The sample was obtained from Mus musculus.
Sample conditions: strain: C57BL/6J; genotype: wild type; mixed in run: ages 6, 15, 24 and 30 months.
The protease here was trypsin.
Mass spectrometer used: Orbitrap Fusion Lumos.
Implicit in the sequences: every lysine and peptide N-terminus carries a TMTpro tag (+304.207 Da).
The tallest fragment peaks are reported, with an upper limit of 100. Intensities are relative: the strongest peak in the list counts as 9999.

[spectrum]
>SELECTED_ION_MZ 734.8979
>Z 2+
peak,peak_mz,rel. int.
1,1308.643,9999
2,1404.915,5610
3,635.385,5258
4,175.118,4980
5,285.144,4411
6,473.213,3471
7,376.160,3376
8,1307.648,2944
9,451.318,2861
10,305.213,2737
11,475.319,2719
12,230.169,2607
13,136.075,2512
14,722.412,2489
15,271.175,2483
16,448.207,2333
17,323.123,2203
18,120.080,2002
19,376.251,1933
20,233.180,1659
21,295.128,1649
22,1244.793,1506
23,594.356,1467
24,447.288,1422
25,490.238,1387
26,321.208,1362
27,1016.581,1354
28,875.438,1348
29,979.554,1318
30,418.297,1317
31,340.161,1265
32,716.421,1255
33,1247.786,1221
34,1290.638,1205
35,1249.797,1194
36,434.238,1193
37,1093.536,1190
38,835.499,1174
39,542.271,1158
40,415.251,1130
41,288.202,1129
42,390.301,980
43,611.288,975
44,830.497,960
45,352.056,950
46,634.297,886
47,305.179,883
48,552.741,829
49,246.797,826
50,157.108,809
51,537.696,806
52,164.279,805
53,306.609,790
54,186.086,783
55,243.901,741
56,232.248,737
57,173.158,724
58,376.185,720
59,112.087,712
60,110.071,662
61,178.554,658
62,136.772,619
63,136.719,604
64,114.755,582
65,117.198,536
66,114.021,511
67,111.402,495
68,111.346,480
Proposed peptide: AAFQLGSPW[+31.9898]R (90%)
Precursor mass error: +1.2 ppm; Explained intensity: 28%; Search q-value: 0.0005; Protein: Aldehyde dehydrogenase, mitochondrial (Aldh2, P47738); Location: 87-96; Taxon: Mus musculus; Measured neutral mass: 1467.781 Da; Residues whose order the peaks leave open: G6-S7, P8-W9
Peak annotations: 112.087 [R-NH3 immonium] | 120.080 [F immonium] | 157.108 [y1-H2O] | 175.118 [y1] | 305.213 [whole tag] | 376.160 [y2-NH3] | 376.251 [b1] | 447.288 [b2] | 473.213 [y3-NH3] | 490.238 [y3] | 594.356 [b3] | 634.297 [y5] | 722.412 [b4] | 835.499 [b5] | 875.438 [y7] | 979.554 [b7] | 1093.536 [y9]